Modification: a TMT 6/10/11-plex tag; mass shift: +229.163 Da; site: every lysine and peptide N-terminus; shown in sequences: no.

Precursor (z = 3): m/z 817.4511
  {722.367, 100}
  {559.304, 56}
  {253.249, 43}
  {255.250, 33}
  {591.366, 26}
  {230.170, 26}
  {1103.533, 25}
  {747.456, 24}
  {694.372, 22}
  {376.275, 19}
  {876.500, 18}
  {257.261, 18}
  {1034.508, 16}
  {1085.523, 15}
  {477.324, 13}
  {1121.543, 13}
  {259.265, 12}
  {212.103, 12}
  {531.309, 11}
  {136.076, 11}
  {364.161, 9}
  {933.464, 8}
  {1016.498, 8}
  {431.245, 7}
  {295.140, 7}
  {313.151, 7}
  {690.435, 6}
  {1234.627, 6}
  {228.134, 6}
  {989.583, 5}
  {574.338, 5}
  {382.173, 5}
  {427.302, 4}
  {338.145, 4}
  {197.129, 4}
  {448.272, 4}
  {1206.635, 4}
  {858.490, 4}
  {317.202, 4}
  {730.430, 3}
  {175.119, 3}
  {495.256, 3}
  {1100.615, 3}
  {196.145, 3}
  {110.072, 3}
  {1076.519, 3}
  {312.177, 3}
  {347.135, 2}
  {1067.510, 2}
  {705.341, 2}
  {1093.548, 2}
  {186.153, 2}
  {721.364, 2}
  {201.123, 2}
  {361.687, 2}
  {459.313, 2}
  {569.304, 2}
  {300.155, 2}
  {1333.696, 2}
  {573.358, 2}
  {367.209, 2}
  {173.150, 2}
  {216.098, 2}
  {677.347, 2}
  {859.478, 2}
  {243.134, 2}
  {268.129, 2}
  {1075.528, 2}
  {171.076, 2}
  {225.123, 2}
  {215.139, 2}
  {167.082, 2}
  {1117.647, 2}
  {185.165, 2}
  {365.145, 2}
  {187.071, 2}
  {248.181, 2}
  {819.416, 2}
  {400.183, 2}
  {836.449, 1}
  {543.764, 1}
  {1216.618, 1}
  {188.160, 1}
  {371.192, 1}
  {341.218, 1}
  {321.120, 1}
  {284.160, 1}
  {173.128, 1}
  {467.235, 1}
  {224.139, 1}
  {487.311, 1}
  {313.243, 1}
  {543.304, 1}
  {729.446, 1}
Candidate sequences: {"SNQYPNTSLVQIEGVNTK": "99%"}
Modifications: only the fixed ones
Elemental formula: C101[13C]8H178N26[15N]2O35
Calculated mass: 2449.3218 Da
Explained intensity: 71%
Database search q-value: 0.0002
Neutral mass: 2449.331 Da
Residues the ladder does not order: none
Ions assigned:
b4 722.367
b3 559.304
y3 591.366
cleaved tag 230.170
b8-H2O 1103.533
y5 747.456
a4 694.372
y1 376.275
y6 876.500
b7 1034.508
y2 477.324
b8 1121.543
internal PN 212.103
a3 531.309
imm(Y) 136.076
b6 933.464
b7-H2O 1016.498
b2 431.245
internal PNT-H2O 295.140
internal PNT 313.151
y4 690.435
b9 1234.627
internal VQ 228.134
y7 989.583
y3-NH3 574.338
a9 1206.635
y6-H2O 858.490
b1 317.202
y5-NH3 730.430
y8-NH3 1100.615
b4-NH3 705.341
a8 1093.548
internal SL 201.123
y2-H2O 459.313
internal IEG 300.155
b10 1333.696
y3-H2O 573.358
internal NT 216.098
y6-NH3 859.478
internal IE 243.134
internal IE-H2O 225.123
internal IE-CO 215.139
y8 1117.647
internal EG 187.071
b5 819.416
internal PNTS 400.183
b9-H2O 1216.618
internal QIE 371.192
internal LVQ 341.218
internal SL-CO 173.128
y5-H2O 729.446

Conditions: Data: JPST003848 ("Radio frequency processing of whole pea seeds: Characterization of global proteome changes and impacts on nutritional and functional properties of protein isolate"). The origin of the sample is Lathyrus oleraceus subsp. oleraceus. Digest: trypsin. The instrument in this experiment was Q Exactive.